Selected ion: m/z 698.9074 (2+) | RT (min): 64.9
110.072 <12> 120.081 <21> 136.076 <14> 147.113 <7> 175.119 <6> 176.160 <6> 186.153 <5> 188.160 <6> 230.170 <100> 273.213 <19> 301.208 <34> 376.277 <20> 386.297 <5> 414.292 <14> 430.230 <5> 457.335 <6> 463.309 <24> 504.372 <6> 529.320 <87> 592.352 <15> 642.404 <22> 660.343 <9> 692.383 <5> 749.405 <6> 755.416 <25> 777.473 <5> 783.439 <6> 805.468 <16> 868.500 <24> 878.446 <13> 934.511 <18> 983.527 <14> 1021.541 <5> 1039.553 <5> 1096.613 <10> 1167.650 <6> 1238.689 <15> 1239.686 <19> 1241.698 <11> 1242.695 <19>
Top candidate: [TMT6plex]-ALDIYESK[TMT6plex] [confident, 99%]
Elemental formula: C58[13C]8H107N11[15N]2O19
Share of listed intensity explained: 71%
Backbone bonds with an ion: 7 of 7
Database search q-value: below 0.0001
Protein match: Kinesin light chain (Klc, P46824)
Residues: 338-345
Interpreted peaks: imm(Y) at 136.076 | whole tag at 230.170 | a1+ at 273.213 | b1+ at 301.208 | y1+ at 376.277 | a2+ at 386.297 | b2+ at 414.292 | y2+ at 463.309 | b3+ at 529.320 | y3+ at 592.352 | b4+ at 642.404 | y4+ at 755.416 | a5+ at 777.473 | b5+ at 805.468 | y5+ at 868.500 | b6+ at 934.511 | y6+ at 983.527 | b7+ at 1021.541 | y7+ at 1096.613

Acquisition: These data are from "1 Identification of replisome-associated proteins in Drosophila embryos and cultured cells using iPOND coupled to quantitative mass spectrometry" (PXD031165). The biological source of the sample is Drosophila melanogaster. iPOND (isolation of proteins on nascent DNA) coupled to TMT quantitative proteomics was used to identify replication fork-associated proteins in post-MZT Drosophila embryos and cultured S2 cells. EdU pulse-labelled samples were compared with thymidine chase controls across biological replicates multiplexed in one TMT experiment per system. Conditions of this sample: extract: iPOND streptavidin pull-down of EdU-labelled nascent chromatin; multiplexed conditions: EdU pulse and thymidine chase replicates. Cleaved with trypsin. Fragmentation method: HCD.